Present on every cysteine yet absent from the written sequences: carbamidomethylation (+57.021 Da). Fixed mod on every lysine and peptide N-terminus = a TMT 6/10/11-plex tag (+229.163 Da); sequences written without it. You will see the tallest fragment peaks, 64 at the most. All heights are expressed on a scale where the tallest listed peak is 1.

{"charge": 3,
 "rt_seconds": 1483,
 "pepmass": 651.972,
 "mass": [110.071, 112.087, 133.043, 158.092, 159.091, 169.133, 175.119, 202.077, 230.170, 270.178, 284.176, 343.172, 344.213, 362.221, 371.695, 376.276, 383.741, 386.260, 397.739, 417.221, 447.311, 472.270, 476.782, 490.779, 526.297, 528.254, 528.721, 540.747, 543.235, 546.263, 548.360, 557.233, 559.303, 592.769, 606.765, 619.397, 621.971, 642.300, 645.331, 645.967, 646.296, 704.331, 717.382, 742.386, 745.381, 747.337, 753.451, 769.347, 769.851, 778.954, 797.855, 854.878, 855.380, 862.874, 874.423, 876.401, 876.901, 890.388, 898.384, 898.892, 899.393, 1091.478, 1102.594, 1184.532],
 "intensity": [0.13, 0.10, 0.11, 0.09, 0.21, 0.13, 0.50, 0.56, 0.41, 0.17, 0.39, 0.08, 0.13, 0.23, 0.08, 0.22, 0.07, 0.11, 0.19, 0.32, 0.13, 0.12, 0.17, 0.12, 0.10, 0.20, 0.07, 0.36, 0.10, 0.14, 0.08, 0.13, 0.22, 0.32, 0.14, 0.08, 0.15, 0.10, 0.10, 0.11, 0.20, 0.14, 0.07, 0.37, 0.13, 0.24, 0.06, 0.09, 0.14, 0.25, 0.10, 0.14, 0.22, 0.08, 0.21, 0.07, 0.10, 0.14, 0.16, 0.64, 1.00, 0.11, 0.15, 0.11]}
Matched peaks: no ion series assigned
Proposed peptide: unidentified

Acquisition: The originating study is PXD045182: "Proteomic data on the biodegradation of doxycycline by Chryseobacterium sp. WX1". The material is from Chryseobacterium sp. P567. Conditions of this sample: strain: WX1; material: cells; time: 24 h; medium: doxycycline degradation medium. The digestion used trypsin. Acquisition details: instrument Orbitrap Exploris 480, fragmentation HCD.